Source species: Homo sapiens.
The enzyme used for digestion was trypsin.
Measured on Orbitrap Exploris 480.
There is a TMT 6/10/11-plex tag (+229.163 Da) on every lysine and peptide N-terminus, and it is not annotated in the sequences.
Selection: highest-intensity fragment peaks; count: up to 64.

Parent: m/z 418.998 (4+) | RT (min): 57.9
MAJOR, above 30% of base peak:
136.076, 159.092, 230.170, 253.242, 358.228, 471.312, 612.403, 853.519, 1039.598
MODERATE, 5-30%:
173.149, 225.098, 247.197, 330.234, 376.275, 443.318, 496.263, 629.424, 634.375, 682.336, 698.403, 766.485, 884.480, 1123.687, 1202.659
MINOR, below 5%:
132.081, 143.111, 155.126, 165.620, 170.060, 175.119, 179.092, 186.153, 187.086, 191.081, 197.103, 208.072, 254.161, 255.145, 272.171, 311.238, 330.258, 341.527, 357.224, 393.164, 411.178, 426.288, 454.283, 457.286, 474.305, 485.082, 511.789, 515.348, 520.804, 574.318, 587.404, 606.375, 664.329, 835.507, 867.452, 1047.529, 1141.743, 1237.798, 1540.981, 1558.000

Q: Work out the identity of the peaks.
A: y1+ +K 376.275, y3+ +PR 629.424, y4+ +H 766.485, y5+ +S 853.519, y6+ +W 1039.598, y7+ +Y 1202.659, b1+ +Q 358.228, b2+ +L 471.312, b3+ +Y 634.375, y2-NH3+ 515.348, y3-NH3+ 612.403, y5-H2O+ 835.507, y6-NH3++ 511.789, b2-NH3+ 454.283, a1+ 330.234, a2+ 443.318, a3+ 606.375, SH-CO internal 197.103, SH internal 225.098, PR internal 254.161, WSH-H2O internal 393.164, WSH internal 411.178, immonium Y 136.076, immonium W 159.092, tag ion 230.170

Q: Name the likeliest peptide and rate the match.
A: QLYWSHPRK
Reliability: 99%

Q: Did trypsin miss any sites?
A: 1 (after R8).

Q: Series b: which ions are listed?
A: b1, b2 and b3.